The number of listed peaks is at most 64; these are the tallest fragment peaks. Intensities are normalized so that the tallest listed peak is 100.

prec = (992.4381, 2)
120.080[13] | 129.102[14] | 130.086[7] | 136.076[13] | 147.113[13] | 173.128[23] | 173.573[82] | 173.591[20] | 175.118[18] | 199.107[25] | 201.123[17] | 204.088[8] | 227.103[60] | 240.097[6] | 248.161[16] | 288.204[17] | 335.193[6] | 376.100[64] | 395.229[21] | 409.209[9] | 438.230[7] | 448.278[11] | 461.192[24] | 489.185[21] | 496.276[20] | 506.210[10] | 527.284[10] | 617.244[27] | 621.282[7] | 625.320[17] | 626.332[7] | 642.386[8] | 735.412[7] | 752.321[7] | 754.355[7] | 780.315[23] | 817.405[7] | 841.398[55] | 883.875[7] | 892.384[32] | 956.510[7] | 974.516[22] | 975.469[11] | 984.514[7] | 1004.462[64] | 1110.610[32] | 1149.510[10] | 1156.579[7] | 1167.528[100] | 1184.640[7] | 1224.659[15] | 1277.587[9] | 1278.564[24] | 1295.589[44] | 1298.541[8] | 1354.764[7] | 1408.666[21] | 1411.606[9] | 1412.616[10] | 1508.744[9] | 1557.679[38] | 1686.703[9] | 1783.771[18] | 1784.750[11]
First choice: VTPEC[+45.9877]LQYYSEETFTK 0.99
Modified residues: methylthio (MMTS) blocking on C5 | Share of listed intensity explained: 65% | Bond coverage: 14 of 15 | From protein: Secretoglobin family 2B member 24 (Scgb2b24, Q7M747) | Observed mass: 1982.862 Da | Residues whose order the peaks leave open: V1-T2
Marked peaks: [(1167.53, "y(9)"), (376.10, "int. PEC[+45.9877]"), (1004.46, "y(8)"), (227.10, "int. PE"), (841.40, "y(7)"), (1295.59, "y(10)"), (1557.68, "y(12)"), (892.38, "y(14)^2"), (617.24, "int. PEC[+45.9877]LQ"), (199.11, "int. TP"), (1278.56, "y(10)-17"), (173.13, "a(2)"), (489.19, "int. PEC[+45.9877]L"), (1408.67, "y(11)"), (395.23, "y(3)"), (496.28, "y(4)"), (1783.77, "y(14)"), (201.12, "b(2)"), (625.32, "y(5)"), (248.16, "y(2)"), (129.10, "y(1)-18"), (136.08, "imm Y"), (120.08, "imm F"), (147.11, "y(1)"), (1149.51, "y(9)-18"), (1277.59, "y(10)-18"), (1686.70, "y(13)"), (409.21, "b(4)-18"), (883.88, "y(14)-17^2"), (130.09, "y(1)-17"), (754.36, "y(6)")]

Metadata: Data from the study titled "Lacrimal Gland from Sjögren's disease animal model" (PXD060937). Sample: Mus musculus. Sample conditions: material: lacrimal gland; strain: NOR/LtJ (NOD-derived); health: Sjögren's disease model (dry eye); time: 38 weeks of age; extract: urea lysate, S-Trap tryptic digest. Digestion was done with trypsin. Fragment spectra were generated by HCD and measured on Orbitrap Fusion ETD.